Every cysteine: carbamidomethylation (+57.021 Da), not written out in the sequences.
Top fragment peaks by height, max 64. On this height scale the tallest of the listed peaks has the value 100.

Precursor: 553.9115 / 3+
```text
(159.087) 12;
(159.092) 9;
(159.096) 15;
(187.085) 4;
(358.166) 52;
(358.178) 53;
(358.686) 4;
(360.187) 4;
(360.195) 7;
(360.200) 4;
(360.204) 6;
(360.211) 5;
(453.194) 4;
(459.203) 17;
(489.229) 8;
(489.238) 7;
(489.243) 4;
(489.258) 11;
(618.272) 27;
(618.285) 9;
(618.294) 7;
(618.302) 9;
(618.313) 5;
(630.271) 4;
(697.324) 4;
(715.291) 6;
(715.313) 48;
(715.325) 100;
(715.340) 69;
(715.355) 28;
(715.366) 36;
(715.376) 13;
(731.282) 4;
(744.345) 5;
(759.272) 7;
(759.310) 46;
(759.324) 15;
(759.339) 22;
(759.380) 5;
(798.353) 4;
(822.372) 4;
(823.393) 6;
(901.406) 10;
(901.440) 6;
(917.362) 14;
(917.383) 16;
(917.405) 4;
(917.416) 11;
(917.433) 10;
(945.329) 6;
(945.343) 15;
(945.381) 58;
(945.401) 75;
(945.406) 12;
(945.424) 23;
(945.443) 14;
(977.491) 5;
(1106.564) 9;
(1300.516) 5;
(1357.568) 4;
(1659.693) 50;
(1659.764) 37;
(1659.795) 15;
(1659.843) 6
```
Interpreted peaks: {"y3": 360.200, "y4": 489.243, "y5": 618.285, "y6": 715.340, "y6++": 358.178, "y7": 901.406, "b5": 630.271, "b6": 759.310, "b7": 945.401, "b10": 1300.516, "b11": 1357.568, "y6-H2O": 697.324, "a7": 917.405, "imm W": 159.092}
Peptide: [+28.0313]-MEHGFEWPEEGQR
Confidence: very likely
Mods: dimethylation on the N-terminus | Elemental formula: C73H102N20O23S | Backbone bonds with an ion: 7 of 12 | Neutral mass: 1658.713 Da

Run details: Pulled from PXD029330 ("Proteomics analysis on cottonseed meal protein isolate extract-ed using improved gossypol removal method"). The sample was sourced from Gossypium hirsutum. Conditions of this sample: material: cottonseed meal protein isolate; treatment: gossypol removal (phosphoric acid in ethanol). Proteins were subjected to digestion with trypsin. The data come from TripleTOF 6600.